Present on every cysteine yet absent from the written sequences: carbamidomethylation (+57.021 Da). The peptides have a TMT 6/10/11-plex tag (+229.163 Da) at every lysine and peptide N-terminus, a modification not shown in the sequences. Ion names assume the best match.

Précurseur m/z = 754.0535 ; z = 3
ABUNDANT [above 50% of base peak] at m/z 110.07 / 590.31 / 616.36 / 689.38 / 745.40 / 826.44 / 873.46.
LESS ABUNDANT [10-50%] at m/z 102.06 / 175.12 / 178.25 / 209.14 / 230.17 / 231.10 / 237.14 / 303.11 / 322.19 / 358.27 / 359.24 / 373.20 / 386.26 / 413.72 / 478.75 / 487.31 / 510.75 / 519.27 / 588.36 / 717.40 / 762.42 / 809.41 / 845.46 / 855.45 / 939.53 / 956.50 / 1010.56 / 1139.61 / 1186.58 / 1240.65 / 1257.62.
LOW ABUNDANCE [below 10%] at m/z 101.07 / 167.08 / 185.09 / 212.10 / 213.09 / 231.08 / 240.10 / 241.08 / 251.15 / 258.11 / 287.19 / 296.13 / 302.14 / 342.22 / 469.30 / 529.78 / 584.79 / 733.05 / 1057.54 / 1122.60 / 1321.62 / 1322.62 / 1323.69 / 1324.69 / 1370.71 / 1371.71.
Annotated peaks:
- Q immonium, 101.07
- E immonium, 102.06
- H immonium, 110.07
- y1, 175.12
- internal HV-CO, 209.14
- internal TE-H2O, 213.09
- whole tag, 230.17
- internal TE, 231.10
- internal HV, 237.14
- internal EQ-H2O, 240.10
- internal IH, 251.15
- internal EQ, 258.11
- b1, 287.19
- internal TEA, 302.14
- internal ACA, 303.11
- internal AIH, 322.19
- y3-NH3, 342.22
- a2, 358.27
- y3, 359.24
- b2, 386.26
- y7²⁺, 413.72
- b3-H2O, 469.30
- b3, 487.31
- y4, 519.27
- a4, 588.36
- y5, 590.31
- b4, 616.36
- y6, 689.38
- a5, 717.40
- b5, 745.40
- y7-NH3, 809.41
- y7, 826.44
- a6, 845.46
- b6-H2O, 855.45
- b6, 873.46
- y8, 939.53
- b7-CH4SO, 956.50
- y9, 1010.56
- b8-CH4SO, 1057.54
- y10, 1139.61
- b9-CH4SO, 1186.58
- y11, 1240.65
- b10-CH4SO, 1257.62
- b10, 1321.62
- b10 M+1, 1322.62
- y12-CH4SO, 1323.69
- y12-CH4SO M+1, 1324.69
- b11-CH4SO, 1370.71
- b11-CH4SO M+1, 1371.71
Possible sequences:
1. GVTEEQM(+15.99)TEAIHVACAIR: 0.99
Mods: oxidation on M7
Theoretical neutral mass: 2259.1190 Da
Mass error: +8.7 ppm
Bond coverage: 16 of 17
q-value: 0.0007
Source protein: Alkylhydroperoxidase like protein, AhpD family (Dhaf_3862, B8FS90)
Protein positions: 73-90
Measured neutral mass: 2259.139 Da

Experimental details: The specimen is from Desulfitobacterium hafniense DCB-2. The sample: strain: DCB-2; material: cells; extract: OFF-Gel peptide fraction; fraction: 03. The protease here was trypsin. MS/MS on Orbitrap Fusion Lumos, fragmentation by HCD.